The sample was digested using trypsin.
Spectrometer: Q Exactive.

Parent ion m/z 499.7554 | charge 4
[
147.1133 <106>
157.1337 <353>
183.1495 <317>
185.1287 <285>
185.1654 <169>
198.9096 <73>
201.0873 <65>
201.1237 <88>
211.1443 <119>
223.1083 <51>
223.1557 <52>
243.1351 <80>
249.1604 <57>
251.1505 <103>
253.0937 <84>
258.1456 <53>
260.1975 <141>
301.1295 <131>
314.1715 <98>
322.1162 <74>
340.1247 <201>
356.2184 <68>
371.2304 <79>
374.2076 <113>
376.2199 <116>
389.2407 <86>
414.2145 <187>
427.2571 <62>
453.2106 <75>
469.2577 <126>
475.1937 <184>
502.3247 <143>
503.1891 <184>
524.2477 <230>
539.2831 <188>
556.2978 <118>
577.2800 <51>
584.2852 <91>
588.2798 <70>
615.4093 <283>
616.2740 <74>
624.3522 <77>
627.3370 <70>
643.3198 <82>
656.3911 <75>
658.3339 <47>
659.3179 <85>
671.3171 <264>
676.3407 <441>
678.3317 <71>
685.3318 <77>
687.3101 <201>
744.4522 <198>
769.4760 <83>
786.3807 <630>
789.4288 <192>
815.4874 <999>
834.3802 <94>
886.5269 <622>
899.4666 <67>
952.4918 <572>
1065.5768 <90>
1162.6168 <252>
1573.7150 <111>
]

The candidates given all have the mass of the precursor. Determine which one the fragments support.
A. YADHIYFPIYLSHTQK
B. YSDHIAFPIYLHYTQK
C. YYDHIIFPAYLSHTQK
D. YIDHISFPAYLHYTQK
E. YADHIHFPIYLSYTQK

B, which is YSDHIAFPIYLHYTQK.

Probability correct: 99%
Fragment assignments: 952.49 (y7); 676.34 (y5); 340.12 (int(SDH)); 687.31 (b6); 789.43 (y6); 539.28 (y4); 414.21 (int(YLH)); 475.19 (a4); 503.19 (b4); 469.26 (int(HIAF)); 376.22 (y3); 374.21 (int(PIY)); 147.11 (y1); 834.38 (b7); 1065.58 (y8); 659.32 (y5-17); 624.35 (int(PIYLH)); 453.21 (int(SDHI)); 616.27 (b5); 322.12 (int(SDH-18)); 588.28 (a5); 258.15 (y2-17); 577.28 (int(YLHY)); 223.11 (a2); 658.33 (y5-18)
Another precursor seems to contribute: LAAEILELK (2+, m/z 500.31): 185.13 (b2); 260.20 (y2); 389.24 (y3); 502.32 (y4); 615.41 (y5); 744.45 (y6); 815.49 (y7); 886.53 (y8)